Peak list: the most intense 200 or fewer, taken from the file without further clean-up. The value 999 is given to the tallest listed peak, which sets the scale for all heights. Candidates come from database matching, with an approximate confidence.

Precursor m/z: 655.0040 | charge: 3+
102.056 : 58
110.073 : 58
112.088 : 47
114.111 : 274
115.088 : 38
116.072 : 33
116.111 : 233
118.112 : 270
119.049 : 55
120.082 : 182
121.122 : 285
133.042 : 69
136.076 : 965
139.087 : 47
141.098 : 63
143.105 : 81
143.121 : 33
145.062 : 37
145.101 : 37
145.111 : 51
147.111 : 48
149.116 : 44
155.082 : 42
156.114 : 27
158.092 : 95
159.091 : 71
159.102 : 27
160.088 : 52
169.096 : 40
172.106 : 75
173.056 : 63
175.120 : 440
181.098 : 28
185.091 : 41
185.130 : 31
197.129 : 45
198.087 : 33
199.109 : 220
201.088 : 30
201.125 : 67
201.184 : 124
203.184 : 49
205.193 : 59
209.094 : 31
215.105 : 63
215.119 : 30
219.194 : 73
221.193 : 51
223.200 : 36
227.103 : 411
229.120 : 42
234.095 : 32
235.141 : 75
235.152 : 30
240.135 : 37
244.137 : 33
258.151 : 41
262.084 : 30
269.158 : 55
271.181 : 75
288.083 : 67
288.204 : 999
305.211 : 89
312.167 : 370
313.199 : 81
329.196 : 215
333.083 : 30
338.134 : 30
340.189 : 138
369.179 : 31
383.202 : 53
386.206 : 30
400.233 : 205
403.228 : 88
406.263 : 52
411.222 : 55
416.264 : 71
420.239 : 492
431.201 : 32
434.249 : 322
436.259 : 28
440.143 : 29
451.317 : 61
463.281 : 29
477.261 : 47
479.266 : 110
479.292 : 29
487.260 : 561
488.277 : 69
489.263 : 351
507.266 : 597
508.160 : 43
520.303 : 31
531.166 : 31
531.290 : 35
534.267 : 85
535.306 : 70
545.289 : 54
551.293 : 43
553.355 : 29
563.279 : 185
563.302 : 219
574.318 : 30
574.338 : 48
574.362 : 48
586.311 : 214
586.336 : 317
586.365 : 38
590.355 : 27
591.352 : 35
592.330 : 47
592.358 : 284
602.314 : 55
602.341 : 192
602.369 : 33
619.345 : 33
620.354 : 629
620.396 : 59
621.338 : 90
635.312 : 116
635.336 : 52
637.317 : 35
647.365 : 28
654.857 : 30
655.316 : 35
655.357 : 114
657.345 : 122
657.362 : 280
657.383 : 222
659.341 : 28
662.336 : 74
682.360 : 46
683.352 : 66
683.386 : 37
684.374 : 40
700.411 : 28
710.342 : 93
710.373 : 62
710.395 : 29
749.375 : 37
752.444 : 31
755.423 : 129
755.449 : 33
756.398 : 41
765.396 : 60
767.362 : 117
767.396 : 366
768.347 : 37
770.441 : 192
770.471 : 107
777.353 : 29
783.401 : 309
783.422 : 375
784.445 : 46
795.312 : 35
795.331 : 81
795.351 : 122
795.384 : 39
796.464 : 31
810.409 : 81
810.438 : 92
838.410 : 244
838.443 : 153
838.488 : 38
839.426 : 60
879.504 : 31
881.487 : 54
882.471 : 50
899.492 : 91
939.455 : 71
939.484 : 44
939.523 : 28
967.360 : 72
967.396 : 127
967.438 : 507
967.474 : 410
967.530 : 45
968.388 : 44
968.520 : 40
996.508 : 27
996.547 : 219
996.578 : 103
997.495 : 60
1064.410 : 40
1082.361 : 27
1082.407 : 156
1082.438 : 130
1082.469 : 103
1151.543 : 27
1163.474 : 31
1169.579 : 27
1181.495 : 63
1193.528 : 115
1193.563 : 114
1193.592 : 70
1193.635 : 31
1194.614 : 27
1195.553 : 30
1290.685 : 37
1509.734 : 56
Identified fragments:
  175.120 y1 +R
  329.196 y3 +PG
  400.233 y4 +A
  487.260 y5 +S
  244.137 y5++
  586.336 y6 +V
  657.362 y7 +A
  770.441 y8 +L
  899.492 y9 +E
  996.547 y10 +P
  765.396 y15++
  434.249 b1 +(+304.21)-E
  563.302 b2 +E
  710.373 b3 +F
  767.396 b4 +G
  838.410 b5 +A
  967.474 b6 +E
  1193.563 b8 +PE
  158.092 y1-NH3
  312.167 y3-NH3
  383.202 y4-NH3
  752.444 y8-H2O
  881.487 y9-H2O
  882.471 y9-NH3
  545.289 b2-H2O
  749.375 b4-H2O
  406.263 a1
  535.306 a2
  682.360 a3
  810.438 a5
  340.189 int. PEL
  411.222 int. PELA
  102.056 imm. E
  112.088 imm. R-NH3
  305.211 tag ion
  114.111 reporter
  116.111 reporter
  118.112 reporter
  121.122 reporter
Peptide call: (+304.21)-EEFGAEPELAVSAPGR
Posterior probability: 0.99
Alternatives: n/a
Molecular formula: C79[13C]7H135N22[15N]O29; Calculated mass: 1962.0001 Da; Backbone bonds with an ion: 14 of 15; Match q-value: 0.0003; Protein: Galactokinase 1 (GALK1, A0ABI8ADP9); Taxon: Felis catus

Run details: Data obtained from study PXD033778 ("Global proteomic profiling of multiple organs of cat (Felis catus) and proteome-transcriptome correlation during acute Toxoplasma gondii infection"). The specimen is from Felis catus. Proteins were cut into peptides with trypsin. Acquired on TripleTOF 5600.